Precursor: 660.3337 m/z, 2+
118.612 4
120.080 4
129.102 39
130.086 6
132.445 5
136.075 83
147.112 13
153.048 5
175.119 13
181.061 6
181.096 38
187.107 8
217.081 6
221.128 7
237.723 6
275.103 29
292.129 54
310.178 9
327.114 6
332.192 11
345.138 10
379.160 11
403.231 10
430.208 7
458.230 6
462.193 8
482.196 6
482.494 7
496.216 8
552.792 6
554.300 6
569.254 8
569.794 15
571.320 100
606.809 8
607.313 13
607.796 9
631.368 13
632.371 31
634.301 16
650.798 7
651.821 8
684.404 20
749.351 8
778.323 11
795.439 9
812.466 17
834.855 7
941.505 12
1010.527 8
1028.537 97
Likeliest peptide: YQSEQLPAANAK 99%
Elemental formula: C57H90N16O20
Error: +0.8 ppm
Matched intensity: 67%
Bond coverage: 8 of 11
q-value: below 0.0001
Measured neutral mass: 1318.653 Da
Residues the ladder does not order: Y1-Q2, P7-A8, N10-A11
Peak labels: y1-H2O 129.102, y1-NH3 130.086, imm(Y) 136.075, y1 147.112, internal SE 217.081, b2-NH3 275.103, b2 292.129, y3 332.192, internal QSE 345.138, b3 379.160, y4 403.231, y6-NH3 554.300, y11-H2O^2 569.794, y6 571.320, parent-NH3^2 651.821, y7 684.404, b6 749.351, y8-NH3 795.439, y8 812.466, y9 941.505, y10-H2O 1010.527, y10 1028.537

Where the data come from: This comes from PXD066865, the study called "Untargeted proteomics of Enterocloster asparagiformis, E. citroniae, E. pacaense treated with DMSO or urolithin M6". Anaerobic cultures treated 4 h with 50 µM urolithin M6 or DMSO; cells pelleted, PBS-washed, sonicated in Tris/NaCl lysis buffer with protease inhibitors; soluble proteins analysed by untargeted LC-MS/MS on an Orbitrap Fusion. Sample details: material: cell lysate; treatment: vehicle (DMSO); time: 4 h. The proteins had been digested by trypsin. Measurements were performed with Orbitrap Fusion as the instrument.